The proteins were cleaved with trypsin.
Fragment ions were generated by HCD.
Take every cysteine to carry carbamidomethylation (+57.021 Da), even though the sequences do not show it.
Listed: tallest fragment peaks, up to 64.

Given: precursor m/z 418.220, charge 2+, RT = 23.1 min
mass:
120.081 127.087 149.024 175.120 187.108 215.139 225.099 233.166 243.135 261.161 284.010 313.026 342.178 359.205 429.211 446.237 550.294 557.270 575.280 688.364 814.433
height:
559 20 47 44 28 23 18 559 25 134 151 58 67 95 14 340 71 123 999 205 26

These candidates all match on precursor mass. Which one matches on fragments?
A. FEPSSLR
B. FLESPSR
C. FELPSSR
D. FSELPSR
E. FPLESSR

B
How many b and y ions does each candidate match? 2 for A, 6 for B, 3 for C, 3 for D and 2 for E.

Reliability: near certain, 99%
Assigned peaks: 575.28 = y5, 120.08 = imm F, 233.17 = a2, 446.24 = y4, 688.36 = y6, 261.16 = b2, 557.27 = y5-H2O, 359.21 = y3, 342.18 = y3-NH3, 175.12 = y1, 243.14 = internal LE, 215.14 = internal LE-CO, 429.21 = y4-NH3